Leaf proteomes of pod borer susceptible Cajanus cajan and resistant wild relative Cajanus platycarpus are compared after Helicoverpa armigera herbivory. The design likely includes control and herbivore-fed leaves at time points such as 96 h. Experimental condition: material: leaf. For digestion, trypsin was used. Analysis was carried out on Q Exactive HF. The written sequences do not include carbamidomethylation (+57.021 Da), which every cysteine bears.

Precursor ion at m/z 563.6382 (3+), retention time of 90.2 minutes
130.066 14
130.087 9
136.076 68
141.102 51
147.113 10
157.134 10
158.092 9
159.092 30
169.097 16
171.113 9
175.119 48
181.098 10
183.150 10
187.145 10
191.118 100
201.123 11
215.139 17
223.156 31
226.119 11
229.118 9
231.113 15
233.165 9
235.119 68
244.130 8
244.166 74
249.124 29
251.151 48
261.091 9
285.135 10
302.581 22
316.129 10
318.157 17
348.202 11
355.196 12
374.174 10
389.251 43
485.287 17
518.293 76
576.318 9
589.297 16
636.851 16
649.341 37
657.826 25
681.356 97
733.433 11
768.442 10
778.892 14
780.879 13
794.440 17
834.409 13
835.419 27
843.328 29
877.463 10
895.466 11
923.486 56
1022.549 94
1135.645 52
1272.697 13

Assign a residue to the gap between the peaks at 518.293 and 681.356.
The gap is 163.063, which matches tyrosine (Y), residue mass 163.063.

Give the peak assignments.
  175.12 y1 +R
  389.25 y3 +TL
  518.29 y4 +E
  681.36 y5 +Y
  794.44 y6 +L
  923.49 y7 +E
  1022.55 y8 +V
  1135.65 y9 +L
  1272.70 y10 +H
  636.85 y10++
  895.47 b8
  158.09 y1-NH3
  649.34 b6-H2O
  877.46 b8-H2O
  191.12 a2
  187.15 internal-TL-CO
  201.12 internal-VE-CO
  215.14 internal-TL
  223.16 internal-HL-CO
  229.12 internal-VE
  231.11 internal-FT-H2O
  235.12 internal-PH
  249.12 internal-FT
  251.15 internal-HL
  348.20 internal-PHL
  576.32 internal-PHLVE
  136.08 Imm-Y

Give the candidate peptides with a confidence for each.
AFTPHLVELYETLR - 99%

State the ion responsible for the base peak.
At m/z 191.118 the ion is a2, which denotes the first 2 residues (AF), charge 1+, minus CO.

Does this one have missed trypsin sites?
None.

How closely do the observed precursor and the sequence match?
Theoretical m/z 563.6384; mass error -0.3 ppm.

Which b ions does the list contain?
b8.